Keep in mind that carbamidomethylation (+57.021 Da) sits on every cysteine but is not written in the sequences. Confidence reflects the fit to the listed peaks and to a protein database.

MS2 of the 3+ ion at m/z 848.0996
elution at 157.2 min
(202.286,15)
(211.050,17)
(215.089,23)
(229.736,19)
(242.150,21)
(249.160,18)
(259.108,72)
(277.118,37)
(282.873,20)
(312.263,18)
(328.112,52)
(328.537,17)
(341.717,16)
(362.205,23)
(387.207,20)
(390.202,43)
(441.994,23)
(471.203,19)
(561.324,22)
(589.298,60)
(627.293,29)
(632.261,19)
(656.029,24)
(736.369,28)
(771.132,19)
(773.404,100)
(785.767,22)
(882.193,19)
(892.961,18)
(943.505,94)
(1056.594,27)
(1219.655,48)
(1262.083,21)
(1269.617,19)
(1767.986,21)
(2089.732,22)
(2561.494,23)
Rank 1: [Acetyl]-SFIQAFMQQTVYLGLPDDSVLK (confidence 0.90)
Chemical formula: C117H180N26O35S | Monoisotopic mass: 2541.2825 Da | Share of listed intensity explained: 58% | Bond coverage: 9 of 21 | Order not fixed by the main ion series: S1-F2, Q4-A5, M7-V11, G14-L15, P16-D17, D18-K22
Peak assignments: 242.150 [IQ internal] | 259.108 [b2-H2O] | 277.118 [b2] | 328.112 [PDD internal] | 362.205 [a3] | 387.207 [y7 2+] | 390.202 [b3] | 561.324 [y5] | 589.298 [b5] | 736.369 [b6] | 773.404 [y7] | 943.505 [y9] | 1056.594 [y10] | 1219.655 [y11]

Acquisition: Species of origin: Sparus aurata. Experimental condition: material: skin mucus; treatment: hypoxia. Protease: trypsin. The spectra were recorded on Q Exactive.